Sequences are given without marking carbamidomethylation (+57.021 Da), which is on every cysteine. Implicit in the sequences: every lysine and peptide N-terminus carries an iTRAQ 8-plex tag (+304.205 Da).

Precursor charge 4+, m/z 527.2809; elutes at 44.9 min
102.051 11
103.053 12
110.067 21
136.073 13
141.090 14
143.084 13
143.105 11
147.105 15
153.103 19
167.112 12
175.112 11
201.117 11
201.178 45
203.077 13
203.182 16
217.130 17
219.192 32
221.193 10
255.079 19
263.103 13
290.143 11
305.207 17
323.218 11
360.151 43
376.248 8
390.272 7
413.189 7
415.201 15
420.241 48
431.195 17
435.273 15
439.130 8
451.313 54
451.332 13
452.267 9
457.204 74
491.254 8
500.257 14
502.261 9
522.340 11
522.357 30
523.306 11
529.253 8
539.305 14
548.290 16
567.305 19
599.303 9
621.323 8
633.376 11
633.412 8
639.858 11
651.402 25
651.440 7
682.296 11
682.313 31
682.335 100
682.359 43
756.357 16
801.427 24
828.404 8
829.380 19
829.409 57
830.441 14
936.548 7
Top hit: DFDFPPFDAVEAK 0.99
Mods: only the fixed ones
Formula: C85[13C]14H144N20[15N]2O28
Theoretical neutral mass: 2105.0931 Da
Matched intensity: 31%
Backbone bonds with an ion: 8 of 12
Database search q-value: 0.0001
Protein match: oligopeptidase A (Ahy_A03g011221, A0A445DQ26)
Neutral mass: 2105.094 Da
Peak identities: 420.241 = b1, 431.195 = internal PFDA, 451.313 = y1, 522.357 = y2, 539.305 = a2, 567.305 = b2, 633.376 = y3-H2O, 651.402 = y3, 682.335 = b3, 829.409 = b4, 936.548 = y6

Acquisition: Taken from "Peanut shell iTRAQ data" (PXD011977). Sample: Arachis hypogaea. Conditions of this sample: run type: fraction series; material: shell; extract: high-pH reversed-phase peptide fraction; itraq channels: mixed treatment conditions. The digestion used trypsin. Acquired on TripleTOF 5600.